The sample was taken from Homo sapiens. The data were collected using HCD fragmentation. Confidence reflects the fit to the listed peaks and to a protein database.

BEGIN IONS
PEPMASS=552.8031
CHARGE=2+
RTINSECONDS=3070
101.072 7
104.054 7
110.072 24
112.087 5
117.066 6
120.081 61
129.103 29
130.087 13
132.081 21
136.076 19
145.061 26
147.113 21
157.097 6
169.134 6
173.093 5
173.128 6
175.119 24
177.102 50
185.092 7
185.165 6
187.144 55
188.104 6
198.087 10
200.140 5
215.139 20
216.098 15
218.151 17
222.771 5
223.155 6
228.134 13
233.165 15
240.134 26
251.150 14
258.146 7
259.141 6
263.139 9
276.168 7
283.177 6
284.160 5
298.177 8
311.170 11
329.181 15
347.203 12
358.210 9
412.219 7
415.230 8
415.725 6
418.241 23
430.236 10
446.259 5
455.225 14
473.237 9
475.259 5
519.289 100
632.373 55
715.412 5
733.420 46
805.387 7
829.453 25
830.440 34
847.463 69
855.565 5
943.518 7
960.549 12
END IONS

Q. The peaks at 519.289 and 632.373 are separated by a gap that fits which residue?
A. The interval measures 113.084 and matches leucine or isoleucine (L/I), residue mass 113.084.

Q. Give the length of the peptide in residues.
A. Residues: 10.

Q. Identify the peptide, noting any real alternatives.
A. [Carbamyl]-TLNTITAATR
Conf.: confident, 99%

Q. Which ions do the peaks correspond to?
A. y5 519.289 | y8 847.463 | int TI-CO 187.144 | y6 632.373 | y7 733.420 | y8-NH3 830.440 | b2-H2O 240.134 | b1 145.061 | b8 829.453 | y1 175.119 | y4 418.241 | int TI 215.139 | int NT 216.098 | int LNT 329.181 | b4-H2O 455.225 | int LN 228.134 | y9 960.549 | y3 347.203 | int LNT-H2O 311.170 | int NT-H2O 198.087 | b4 473.237 | y7-H2O^2 358.210 | y8-H2O^2 415.230 | y9-NH3 943.518 | b2 258.146 | y2 276.168 | y8-NH3^2 415.725 | y2-NH3 259.141 | a1 117.066 | int NT-CO 188.104 | int LN-CO 200.140 | int TA 173.093 | imm R-NH3 112.087 | y7-H2O 715.412

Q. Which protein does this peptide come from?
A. Electron transfer flavoprotein subunit alpha, mitochondrial (ETFA, P13804), residues 37 to 46.

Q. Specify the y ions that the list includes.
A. y1, y2, y3, y4, y5, y6, y7, y8 and y9.